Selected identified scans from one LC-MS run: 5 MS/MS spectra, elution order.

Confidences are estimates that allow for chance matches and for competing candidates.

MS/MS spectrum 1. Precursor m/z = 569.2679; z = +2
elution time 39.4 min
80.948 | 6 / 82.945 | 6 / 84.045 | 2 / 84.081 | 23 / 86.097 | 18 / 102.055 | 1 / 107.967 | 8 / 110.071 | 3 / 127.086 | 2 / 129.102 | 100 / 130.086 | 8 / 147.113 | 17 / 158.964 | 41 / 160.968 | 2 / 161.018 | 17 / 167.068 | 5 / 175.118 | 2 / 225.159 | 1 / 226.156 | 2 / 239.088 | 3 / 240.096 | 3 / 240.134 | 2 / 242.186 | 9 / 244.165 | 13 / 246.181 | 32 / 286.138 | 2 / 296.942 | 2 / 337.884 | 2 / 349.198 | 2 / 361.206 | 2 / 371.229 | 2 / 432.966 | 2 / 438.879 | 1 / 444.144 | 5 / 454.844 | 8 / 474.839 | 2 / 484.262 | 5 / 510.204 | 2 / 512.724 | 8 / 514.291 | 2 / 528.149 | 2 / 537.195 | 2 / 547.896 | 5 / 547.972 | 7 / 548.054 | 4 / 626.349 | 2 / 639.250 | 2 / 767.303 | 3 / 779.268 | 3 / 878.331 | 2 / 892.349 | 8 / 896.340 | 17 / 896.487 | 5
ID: LKEQEC[+45.9877]DVK (0.90)
Peak identities: {"imm. E-H2O": 84.05, "imm. K-NH3": 84.08, "imm. L/I": 86.10, "imm. E": 102.06, "y1-H2O": 129.10, "y1-NH3": 130.09, "y1": 147.11, "b2-NH3": 225.16, "b2": 242.19, "y2": 246.18, "y3": 361.21, "b3": 371.23, "y4": 510.20, "y8++": 512.72, "y5": 639.25, "y6": 767.30, "y7-H2O": 878.33, "b7": 892.35, "y7": 896.34}

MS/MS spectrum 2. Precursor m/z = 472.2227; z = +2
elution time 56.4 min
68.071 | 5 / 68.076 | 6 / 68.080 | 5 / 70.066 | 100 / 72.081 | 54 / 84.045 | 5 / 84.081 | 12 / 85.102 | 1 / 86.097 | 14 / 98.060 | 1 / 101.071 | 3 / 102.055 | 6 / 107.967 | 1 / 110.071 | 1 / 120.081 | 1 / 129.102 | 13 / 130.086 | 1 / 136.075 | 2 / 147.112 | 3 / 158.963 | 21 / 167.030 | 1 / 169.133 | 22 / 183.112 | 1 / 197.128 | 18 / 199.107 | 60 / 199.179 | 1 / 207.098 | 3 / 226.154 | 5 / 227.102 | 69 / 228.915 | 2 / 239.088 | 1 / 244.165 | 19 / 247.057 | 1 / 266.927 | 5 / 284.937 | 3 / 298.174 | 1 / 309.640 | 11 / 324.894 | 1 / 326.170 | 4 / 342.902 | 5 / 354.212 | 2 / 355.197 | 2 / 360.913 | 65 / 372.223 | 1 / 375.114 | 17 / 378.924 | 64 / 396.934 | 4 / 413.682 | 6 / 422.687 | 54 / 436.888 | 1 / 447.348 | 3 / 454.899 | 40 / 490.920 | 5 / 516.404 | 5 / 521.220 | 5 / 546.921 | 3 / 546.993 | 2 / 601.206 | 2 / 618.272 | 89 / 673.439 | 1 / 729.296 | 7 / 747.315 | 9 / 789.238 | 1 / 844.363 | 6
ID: VPEPC[+45.9877]QPK (0.90)
Peak identities: {"imm. P": 70.07, "imm. V": 72.08, "imm. E-H2O": 84.05, "imm. K-NH3": 84.08, "imm. Q": 101.07, "imm. E": 102.06, "y1-H2O": 129.10, "y1-NH3": 130.09, "y1": 147.11, "a2": 169.13, "b2": 197.13, "PE-CO internal": 199.11, "y2-H2O": 226.15, "PE internal": 227.10, "y2": 244.17, "PC[+45.9877] internal": 247.06, "a3": 298.17, "y5++": 309.64, "b3": 326.17, "y3-H2O": 354.21, "y3-NH3": 355.20, "y3": 372.22, "PC[+45.9877]Q internal": 375.11, "y7-H2O++": 413.68, "y7++": 422.69, "y4": 521.22, "PEPC[+45.9877]Q internal": 601.21, "y5": 618.27, "y6": 747.32, "y7": 844.36}

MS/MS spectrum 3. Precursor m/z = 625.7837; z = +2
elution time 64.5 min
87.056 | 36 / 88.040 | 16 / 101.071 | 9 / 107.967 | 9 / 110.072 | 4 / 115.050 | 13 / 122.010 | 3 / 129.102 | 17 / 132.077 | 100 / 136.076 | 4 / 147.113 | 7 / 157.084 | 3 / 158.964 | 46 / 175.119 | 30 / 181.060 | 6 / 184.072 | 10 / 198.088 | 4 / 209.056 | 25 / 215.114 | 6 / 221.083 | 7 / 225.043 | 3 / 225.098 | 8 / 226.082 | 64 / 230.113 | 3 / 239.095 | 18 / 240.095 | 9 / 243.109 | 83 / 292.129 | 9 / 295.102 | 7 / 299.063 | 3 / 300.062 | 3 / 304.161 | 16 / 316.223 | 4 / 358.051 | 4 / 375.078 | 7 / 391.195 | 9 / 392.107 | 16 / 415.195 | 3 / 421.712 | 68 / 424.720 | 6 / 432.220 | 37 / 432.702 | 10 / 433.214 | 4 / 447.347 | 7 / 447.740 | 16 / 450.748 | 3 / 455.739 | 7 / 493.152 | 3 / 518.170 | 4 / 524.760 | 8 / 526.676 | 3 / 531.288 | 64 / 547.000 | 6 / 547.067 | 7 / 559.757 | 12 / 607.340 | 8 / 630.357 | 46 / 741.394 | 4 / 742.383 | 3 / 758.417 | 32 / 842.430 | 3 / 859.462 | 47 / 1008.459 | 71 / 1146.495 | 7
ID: NQC[+45.9877]TQVVQER (0.90)
Peak identities: {"a1": 87.06, "imm. Q": 101.07, "y1": 175.12, "a2": 215.11, "b2-H2O": 225.10, "b2-NH3": 226.08, "TQ internal": 230.11, "b2": 243.11, "y2": 304.16, "b3-NH3": 375.08, "b3": 392.11, "y3-NH3": 415.20, "y3": 432.22, "b4": 493.15, "y4": 531.29, "y9-H2O++": 559.76, "y5": 630.36, "y6-NH3": 741.39, "y6": 758.42, "y7-NH3": 842.43, "y7": 859.46, "y8": 1008.46}

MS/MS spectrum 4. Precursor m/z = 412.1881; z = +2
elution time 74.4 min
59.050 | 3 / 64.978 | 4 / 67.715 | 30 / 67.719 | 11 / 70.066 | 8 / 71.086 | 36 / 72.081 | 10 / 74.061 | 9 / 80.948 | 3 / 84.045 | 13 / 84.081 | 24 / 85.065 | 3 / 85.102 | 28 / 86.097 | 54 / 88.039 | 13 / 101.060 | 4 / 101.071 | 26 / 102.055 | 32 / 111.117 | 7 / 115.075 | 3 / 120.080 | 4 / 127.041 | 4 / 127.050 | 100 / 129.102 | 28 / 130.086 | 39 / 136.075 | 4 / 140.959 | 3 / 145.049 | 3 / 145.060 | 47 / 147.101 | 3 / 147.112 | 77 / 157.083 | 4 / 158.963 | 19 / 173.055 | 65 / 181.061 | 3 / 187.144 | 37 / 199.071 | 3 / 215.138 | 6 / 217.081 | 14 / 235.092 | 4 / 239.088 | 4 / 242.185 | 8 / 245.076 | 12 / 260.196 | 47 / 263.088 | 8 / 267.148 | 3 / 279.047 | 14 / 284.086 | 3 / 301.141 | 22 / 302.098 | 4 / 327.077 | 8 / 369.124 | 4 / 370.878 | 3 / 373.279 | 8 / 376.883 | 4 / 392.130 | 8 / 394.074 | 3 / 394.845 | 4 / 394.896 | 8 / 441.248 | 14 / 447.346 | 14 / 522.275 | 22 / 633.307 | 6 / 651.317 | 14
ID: GDEC[+45.9877]ILK (0.90)
Peak identities: {"imm. E-H2O": 84.05, "imm. K-NH3": 84.08, "imm. L/I": 86.10, "imm. D": 88.04, "imm. E": 102.06, "y1-H2O": 129.10, "y1-NH3": 130.09, "a2": 145.06, "y1": 147.11, "b2": 173.06, "y2-H2O": 242.19, "y2": 260.20, "b3-H2O": 284.09, "b3": 302.10, "y3": 373.28, "EC[+45.9877]I internal": 392.13, "DEC[+45.9877] internal": 394.07, "y4": 522.28, "y5-H2O": 633.31, "y5": 651.32}

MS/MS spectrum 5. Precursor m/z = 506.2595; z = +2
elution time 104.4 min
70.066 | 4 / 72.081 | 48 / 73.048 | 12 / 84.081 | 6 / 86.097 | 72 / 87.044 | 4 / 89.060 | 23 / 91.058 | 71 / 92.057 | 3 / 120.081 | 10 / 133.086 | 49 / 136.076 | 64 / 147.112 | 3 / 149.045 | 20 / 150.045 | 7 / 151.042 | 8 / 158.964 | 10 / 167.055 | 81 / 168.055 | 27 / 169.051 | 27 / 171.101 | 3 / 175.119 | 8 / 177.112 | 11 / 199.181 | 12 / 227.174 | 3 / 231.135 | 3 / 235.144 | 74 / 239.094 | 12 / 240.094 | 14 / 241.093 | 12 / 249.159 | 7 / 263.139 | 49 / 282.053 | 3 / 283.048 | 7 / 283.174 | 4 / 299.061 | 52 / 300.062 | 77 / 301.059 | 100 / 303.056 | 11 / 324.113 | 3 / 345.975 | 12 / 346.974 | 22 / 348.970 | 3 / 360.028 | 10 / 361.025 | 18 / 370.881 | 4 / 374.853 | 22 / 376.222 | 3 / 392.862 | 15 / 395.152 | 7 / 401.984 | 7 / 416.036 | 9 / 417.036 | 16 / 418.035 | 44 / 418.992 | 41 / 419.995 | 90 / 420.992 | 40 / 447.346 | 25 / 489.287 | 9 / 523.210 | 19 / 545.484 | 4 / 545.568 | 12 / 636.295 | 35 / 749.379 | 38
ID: VYIIQAC[+45.9877]R (0.90)
Peak identities: {"imm. V": 72.08, "imm. L/I": 86.10, "imm. Y": 136.08, "y1": 175.12, "a2": 235.14, "b2": 263.14, "y2": 324.11, "b3": 376.22, "y3": 395.15, "y4": 523.21, "y5": 636.30, "y6": 749.38}

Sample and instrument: Proteins were subjected to digestion with trypsin. MS2 spectra: HCD, acquired on Q Exactive.